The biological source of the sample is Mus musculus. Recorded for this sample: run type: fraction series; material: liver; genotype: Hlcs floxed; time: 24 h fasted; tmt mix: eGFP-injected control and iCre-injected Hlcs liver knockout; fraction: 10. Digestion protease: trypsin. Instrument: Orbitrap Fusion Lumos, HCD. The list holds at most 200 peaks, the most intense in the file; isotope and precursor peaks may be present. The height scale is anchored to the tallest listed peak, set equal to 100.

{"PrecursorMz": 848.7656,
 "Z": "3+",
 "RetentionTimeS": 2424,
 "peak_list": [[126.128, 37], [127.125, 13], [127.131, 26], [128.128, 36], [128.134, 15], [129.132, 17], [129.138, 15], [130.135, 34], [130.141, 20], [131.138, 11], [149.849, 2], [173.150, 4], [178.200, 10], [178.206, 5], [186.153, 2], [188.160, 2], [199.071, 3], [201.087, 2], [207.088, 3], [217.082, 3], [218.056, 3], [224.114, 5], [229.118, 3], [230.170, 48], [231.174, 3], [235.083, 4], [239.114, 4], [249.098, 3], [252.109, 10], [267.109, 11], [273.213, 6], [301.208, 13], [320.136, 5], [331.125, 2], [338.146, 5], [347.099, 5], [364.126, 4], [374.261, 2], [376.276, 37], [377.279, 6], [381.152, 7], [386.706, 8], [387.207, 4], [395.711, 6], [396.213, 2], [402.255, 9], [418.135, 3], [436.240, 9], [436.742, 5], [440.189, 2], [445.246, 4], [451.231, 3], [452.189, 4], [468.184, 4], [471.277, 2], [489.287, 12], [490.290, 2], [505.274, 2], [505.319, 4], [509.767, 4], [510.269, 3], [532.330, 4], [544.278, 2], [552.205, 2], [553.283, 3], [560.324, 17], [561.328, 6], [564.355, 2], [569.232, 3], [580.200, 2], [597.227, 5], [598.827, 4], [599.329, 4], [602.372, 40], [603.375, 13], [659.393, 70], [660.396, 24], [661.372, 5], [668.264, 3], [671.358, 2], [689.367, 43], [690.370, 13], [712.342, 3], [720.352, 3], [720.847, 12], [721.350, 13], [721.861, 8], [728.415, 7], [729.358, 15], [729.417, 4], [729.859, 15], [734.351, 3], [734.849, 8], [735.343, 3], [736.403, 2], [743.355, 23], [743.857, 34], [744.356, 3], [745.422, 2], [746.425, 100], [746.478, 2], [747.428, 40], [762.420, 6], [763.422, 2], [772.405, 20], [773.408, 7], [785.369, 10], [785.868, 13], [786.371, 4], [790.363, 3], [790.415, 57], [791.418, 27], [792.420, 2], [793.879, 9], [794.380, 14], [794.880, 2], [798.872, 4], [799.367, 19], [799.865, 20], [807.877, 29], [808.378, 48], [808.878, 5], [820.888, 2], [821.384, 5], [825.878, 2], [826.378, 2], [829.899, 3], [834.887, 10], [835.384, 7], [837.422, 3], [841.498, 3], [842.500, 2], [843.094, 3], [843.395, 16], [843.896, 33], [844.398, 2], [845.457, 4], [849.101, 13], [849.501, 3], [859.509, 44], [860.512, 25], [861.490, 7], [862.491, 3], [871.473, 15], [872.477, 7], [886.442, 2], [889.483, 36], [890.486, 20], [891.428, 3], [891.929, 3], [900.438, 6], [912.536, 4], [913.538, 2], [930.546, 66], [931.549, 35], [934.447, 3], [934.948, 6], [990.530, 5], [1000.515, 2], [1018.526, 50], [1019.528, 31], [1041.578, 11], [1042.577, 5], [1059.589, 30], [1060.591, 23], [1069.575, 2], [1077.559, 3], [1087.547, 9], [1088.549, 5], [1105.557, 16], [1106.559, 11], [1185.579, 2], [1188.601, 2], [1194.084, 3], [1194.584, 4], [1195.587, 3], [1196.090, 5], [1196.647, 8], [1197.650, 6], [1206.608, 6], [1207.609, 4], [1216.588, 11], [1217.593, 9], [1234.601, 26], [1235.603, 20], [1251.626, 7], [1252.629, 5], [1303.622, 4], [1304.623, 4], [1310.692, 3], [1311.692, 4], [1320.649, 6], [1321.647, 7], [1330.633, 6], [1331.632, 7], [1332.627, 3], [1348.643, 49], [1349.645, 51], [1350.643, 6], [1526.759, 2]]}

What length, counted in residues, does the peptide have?
Residues: 20.

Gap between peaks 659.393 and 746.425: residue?
Peak-to-peak difference 87.032; matches serine (S), residue mass 87.032.

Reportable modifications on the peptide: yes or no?
Yes. To report: a TMT 6/10/11-plex tag on the N-terminus and a TMT 6/10/11-plex tag on K20.

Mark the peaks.
376.276 (y1+ +K(tmt)), 505.319 (y2+ +E), 602.372 (y3+ +P), 659.393 (y4+ +G), 746.425 (y5+ +S), 859.509 (y6+ +L), 930.546 (y7+ +A), 1059.589 (y8+ +E), 1196.647 (y9+ +H), 598.827 (y9++), 1310.692 (y10+ +N), 1526.759 (y12+ +SE), 301.208 (b1+ +(tmt)-A), 402.255 (b2+ +T), 489.287 (b3+ +S), 560.324 (b4+ +A), 689.367 (b5+ +E), 790.415 (b6+ +T), 889.483 (b7+ +V), 1018.526 (b8+ +E), 1105.557 (b9+ +S), 1234.601 (b10+ +E), 1348.643 (b11+ +N), 743.355 (b12++ +H), 807.877 (b13++ +E), 843.395 (b14++ +A), 728.415 (y5-H2O+), 841.498 (y6-H2O+), 912.536 (y7-H2O+), 1041.578 (y8-H2O+), 471.277 (b3-H2O+), 671.358 (b5-H2O+), 772.405 (b6-H2O+), 871.473 (b7-H2O+), 1000.515 (b8-H2O+), 1087.547 (b9-H2O+), 1216.588 (b10-H2O+), 1330.633 (b11-H2O+), 734.351 (b12-H2O++), 734.849 (b12-NH3++), 798.872 (b13-H2O++), 799.367 (b13-NH3++), 834.887 (b14-NH3++), 891.428 (b15-NH3++), 934.447 (b16-H2O++), 934.948 (b16-NH3++), 273.213 (a1+), 374.261 (a2+), 532.330 (a4+), 661.372 (a5+), 762.420 (a6+), 861.490 (a7+), 990.530 (a8+), 1077.559 (a9+), 1206.608 (a10+), 1320.649 (a11+), 843.094 (precursor-NH3+++), 199.071 (internal ES-H2O), 201.087 (internal AE), 217.082 (internal ES), 224.114 (internal NH-CO), 229.118 (internal VE), 239.114 (internal HE-CO), 249.098 (internal HE-H2O), 252.109 (internal NH), 267.109 (internal HE), 320.136 (internal HEA-H2O), 331.125 (internal SEN), 338.146 (internal HEA), 381.152 (internal ENH), 451.231 (internal HEAL), 452.189 (internal NHEA), 468.184 (internal SENH), 230.170 (whole tag), 126.128 (tag reporter), 127.125 (tag reporter), 127.131 (tag reporter), 128.128 (tag reporter), 128.134 (tag reporter), 129.132 (tag reporter), 129.138 (tag reporter), 130.135 (tag reporter), 130.141 (tag reporter), 131.138 (tag reporter), 231.174 (whole tag isotope), 377.279 (y1+ isotope), 490.290 (b3+ isotope), 561.328 (b4+ isotope), 599.329 (y9++ isotope), 603.375 (y3+ isotope), 660.396 (y4+ isotope), 690.370 (b5+ isotope), 729.417 (y5-H2O+ isotope), 735.343 (b12-NH3++ isotope), 743.857 (b12++ isotope), 744.356 (b12++ 2nd isotope), 747.428 (y5+ isotope), 763.422 (a6+ isotope), 773.408 (b6-H2O+ isotope), 791.418 (b6+ isotope), 792.420 (b6+ 2nd isotope), 799.865 (b13-NH3++ isotope), 808.378 (b13++ isotope), 808.878 (b13++ 2nd isotope), 835.384 (b14-NH3++ isotope), 842.500 (y6-H2O+ isotope), 860.512 (y6+ isotope), 862.491 (a7+ isotope), 872.477 (b7-H2O+ isotope), 890.486 (b7+ isotope), 891.929 (b15-NH3++ isotope), 913.538 (y7-H2O+ isotope), 931.549 (y7+ isotope), 1019.528 (b8+ isotope), 1042.577 (y8-H2O+ isotope), 1060.591 (y8+ isotope), 1088.549 (b9-H2O+ isotope), 1106.559 (b9+ isotope), 1197.650 (y9+ isotope), 1207.609 (a10+ isotope), 1217.593 (b10-H2O+ isotope), 1235.603 (b10+ isotope), 1311.692 (y10+ isotope), 1321.647 (a11+ isotope), 1331.632 (b11-H2O+ isotope), 1332.627 (b11-H2O+ 2nd isotope), 1349.645 (b11+ isotope), 1350.643 (b11+ 2nd isotope)

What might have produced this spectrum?
(tmt)-ATSAETVESENHEALSGPEK(tmt)
Posterior probability: 0.99

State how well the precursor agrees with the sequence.
Calculated m/z 848.7658 implies an error of -0.3 ppm.